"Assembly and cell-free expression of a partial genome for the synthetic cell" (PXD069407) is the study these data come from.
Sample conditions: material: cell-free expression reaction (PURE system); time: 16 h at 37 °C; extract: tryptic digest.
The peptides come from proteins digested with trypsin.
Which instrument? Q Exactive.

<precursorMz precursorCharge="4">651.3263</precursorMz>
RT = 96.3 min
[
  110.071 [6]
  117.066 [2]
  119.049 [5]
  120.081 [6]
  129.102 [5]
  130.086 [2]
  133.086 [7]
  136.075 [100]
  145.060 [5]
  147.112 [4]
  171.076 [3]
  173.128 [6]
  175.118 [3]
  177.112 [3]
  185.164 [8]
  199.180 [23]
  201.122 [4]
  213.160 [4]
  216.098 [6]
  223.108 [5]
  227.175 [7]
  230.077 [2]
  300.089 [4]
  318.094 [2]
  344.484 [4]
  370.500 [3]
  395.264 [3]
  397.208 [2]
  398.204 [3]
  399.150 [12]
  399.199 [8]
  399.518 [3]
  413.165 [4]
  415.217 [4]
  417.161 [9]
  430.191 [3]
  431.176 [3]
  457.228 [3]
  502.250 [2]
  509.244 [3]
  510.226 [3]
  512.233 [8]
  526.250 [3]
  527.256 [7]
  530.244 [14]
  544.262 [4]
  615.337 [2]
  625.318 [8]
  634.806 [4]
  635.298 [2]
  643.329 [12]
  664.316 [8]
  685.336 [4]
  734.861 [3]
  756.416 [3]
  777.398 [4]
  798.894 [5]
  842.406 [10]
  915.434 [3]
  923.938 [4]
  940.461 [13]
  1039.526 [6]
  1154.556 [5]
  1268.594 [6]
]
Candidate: IIDDSVLYSGASLNDVYLHQHDK
ID confidence: 99%
Could also be: none
Mods: none | Monoisotopic mass: 2601.2711 Da | Share of listed intensity explained: 76% | Bond coverage: 17 of 22 | Protein match: CDP-diacylglycerol--serine O-phosphatidyltransferase PssA (pssA, P23830) | Observed mass: 2601.276 Da | Stretches of unproven order: G10-A11, S12-L13, H21-D22
Peak annotations: 147.11 y1; 399.20 y3; 527.26 y4; 664.32 y5; 777.40 y6; 940.46 y7; 1039.53 y8; 1154.56 y9; 1268.59 y10; 634.81 y10^2; 734.86 y12^2; 798.89 y14^2; 842.41 y15^2; 923.94 y16^2; 227.18 b2; 457.23 b4; 544.26 b5; 643.33 b6; 756.42 b7; 129.10 y1-H2O; 130.09 y1-NH3; 509.24 y4-H2O; 510.23 y4-NH3; 526.25 b5-H2O; 625.32 b6-H2O; 199.18 a2; 615.34 a6; 117.07 int(SG-CO); 145.06 int(SG); 173.13 int(SL-CO); 185.16 int(VL-CO); 201.12 int(SL); 213.16 int(VL); 216.10 int(SGA); 230.08 int(ND); 318.09 int(DDS); 415.22 int(DSVL); 417.16 int(DDSV); 430.19 int(SLND); 431.18 int(IDDS); 110.07 Imm-H; 136.08 Imm-Y